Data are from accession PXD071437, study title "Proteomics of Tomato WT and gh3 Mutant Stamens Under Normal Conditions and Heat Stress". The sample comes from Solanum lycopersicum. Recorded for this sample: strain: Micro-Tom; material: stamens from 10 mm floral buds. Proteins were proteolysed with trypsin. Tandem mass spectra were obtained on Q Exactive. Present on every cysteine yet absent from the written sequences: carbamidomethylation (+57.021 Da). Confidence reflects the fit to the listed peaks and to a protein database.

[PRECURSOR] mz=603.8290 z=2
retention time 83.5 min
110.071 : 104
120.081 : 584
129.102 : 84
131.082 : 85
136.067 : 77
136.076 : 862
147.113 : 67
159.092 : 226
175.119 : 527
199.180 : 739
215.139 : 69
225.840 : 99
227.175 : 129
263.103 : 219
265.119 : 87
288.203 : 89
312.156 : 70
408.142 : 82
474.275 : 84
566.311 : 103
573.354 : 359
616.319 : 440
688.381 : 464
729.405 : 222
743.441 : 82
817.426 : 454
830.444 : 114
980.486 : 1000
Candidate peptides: {"LLYEDVWLR": "99%"}
Mods: none
Chemical formula: C58H87N13O15
Calculated monoisotopic mass: 1205.6445 Da
Intensity explained: 67%
Precursor neutral mass: 1205.643 Da
Explained peaks:
m/z 175.12: y1 +R
m/z 288.20: y2 +L
m/z 474.28: y3 +W
m/z 573.35: y4 +V
m/z 688.38: y5 +D
m/z 817.43: y6 +E
m/z 980.49: y7 +Y
m/z 227.18: b2 +LL
m/z 199.18: a2
m/z 408.14: int(YED)
m/z 136.08: imm. Y
m/z 159.09: imm. W